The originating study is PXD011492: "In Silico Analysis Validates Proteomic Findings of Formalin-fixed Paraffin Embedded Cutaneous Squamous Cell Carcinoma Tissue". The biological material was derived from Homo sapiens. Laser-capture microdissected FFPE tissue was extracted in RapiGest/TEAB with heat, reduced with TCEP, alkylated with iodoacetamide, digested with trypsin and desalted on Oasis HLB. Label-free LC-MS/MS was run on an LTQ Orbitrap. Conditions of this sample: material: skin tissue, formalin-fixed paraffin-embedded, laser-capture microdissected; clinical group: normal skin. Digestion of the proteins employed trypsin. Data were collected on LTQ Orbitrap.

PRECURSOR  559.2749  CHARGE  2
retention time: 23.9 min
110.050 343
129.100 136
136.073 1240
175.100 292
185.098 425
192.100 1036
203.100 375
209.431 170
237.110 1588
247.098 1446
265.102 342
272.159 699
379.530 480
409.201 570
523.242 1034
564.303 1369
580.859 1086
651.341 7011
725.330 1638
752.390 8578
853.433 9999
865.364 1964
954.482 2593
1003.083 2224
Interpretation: YTTTSSSSRK
Confidence: secure, 99%
PTMs: none
Elemental formula: C45H76N14O19
Labelled peaks: 853.433 = y8; 752.390 = y7; 651.341 = y6; 954.482 = y9; 564.303 = y5; 136.073 = imm. Y; 203.100 = int(TT); 129.100 = y1-18